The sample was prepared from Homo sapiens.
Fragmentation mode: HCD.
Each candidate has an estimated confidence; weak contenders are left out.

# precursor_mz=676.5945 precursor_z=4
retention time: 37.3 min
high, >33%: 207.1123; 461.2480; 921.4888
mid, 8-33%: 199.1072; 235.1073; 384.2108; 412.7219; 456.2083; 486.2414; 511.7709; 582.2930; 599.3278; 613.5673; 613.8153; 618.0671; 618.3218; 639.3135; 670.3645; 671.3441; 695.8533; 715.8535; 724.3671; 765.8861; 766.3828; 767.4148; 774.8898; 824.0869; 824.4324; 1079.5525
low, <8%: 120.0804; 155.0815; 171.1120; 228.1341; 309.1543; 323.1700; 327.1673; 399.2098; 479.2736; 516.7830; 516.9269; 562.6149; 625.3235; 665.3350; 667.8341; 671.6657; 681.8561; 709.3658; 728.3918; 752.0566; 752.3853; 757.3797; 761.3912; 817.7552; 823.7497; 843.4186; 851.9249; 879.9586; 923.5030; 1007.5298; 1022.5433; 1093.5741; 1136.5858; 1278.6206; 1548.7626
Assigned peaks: 399.2098 y3 | 486.2414 y4 | 599.3278 y5 | 670.3645 y6 | 767.4148 y7 | 384.2108 y7(2+) | 824.4324 y8 | 412.7219 y8(2+) | 921.4888 y9 | 461.2480 y9(2+) | 1022.5433 y10 | 511.7709 y10(2+) | 1079.5525 y11 | 1007.5298 y19(2+) | 823.7497 y23(3+) | 618.0671 y23(4+) | 235.1073 b2 | 582.2930 y5-17 | 709.3658 y14-17(2+) | 207.1123 a2 | 155.0815 internal PG | 171.1120 internal LG | 199.1072 internal PT | 228.1341 internal NL | 309.1543 internal PTQ-18 | 323.1700 internal PGPA | 327.1673 internal PTQ | 456.2083 internal PTQE | 479.2736 internal PRPQ | 120.0804 immonium F | 618.3218 y23(4+) M+1 | 824.0869 y23(3+) M+1
Proposed peptides:
  SFPTQEPRPQTQNLGTPGPALSHSR (0.90)
Chemical formula: C116H183N37O38 | Mass error: -1.3 ppm | Backbone bonds with an ion: 11 of 24 | From protein: Vinexin (SORBS3, O60504) | Residues whose order the peaks leave open: S1-F2, P3-E6, P7-L14, H23-R25